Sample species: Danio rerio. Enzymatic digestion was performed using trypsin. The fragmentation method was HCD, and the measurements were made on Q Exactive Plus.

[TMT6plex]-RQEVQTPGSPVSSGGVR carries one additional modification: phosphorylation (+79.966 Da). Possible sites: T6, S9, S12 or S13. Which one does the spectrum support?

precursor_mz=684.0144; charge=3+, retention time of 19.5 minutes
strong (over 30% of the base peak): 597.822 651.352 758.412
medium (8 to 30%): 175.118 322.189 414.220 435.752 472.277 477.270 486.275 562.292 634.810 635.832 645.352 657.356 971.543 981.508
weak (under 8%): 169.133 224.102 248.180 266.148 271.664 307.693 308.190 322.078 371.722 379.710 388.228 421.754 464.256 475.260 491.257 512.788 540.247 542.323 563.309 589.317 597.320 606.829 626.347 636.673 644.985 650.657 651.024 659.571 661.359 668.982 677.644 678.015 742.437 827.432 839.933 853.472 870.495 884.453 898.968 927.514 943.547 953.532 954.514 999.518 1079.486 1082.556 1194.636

Fits S9, not T6: b6++ at 486.275, b8++ at 563.309 and b6 at 971.543. Take y6 at 562.292, y7 at 661.359 and y8 at 758.412: this evidence fits S9 and not S12. The fragment evidence, y6 at 562.292, y7 at 661.359 and y8 at 758.412, agrees with S9 but not with S13. The peptide is [TMT6plex]-RQEVQTPGS[Phospho]PVSSGGVR, with the modification on S9.

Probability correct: 99%
Peak labels: y1 = 175.118, PGS[Phospho] internal = 322.078, b3++ = 322.189, b4++ = 371.722, y8++ = 379.710, y4 = 388.228, y9-H3PO4++ = 414.220, b5++ = 435.752, y5 = 475.260, b6-H2O++ = 477.270, b6++ = 486.275, y11-H3PO4++ = 491.257, y11++ = 540.247, y6 = 562.292, b8++ = 563.309, b9-H3PO4++ = 597.822, b3-NH3 = 626.347, p-H3PO4+++ = 651.352, y7 = 661.359, b4 = 742.437, y8 = 758.412, y9-H3PO4 = 827.432, b15-H3PO4++ = 839.933, b5-NH3 = 853.472, b5 = 870.495, y10-H3PO4 = 884.453, a6 = 943.547, b6-H2O = 953.532, b6-NH3 = 954.514, b6 = 971.543, y11-H3PO4 = 981.508, y11 = 1079.486, y12-H3PO4 = 1082.556, b9-H3PO4 = 1194.636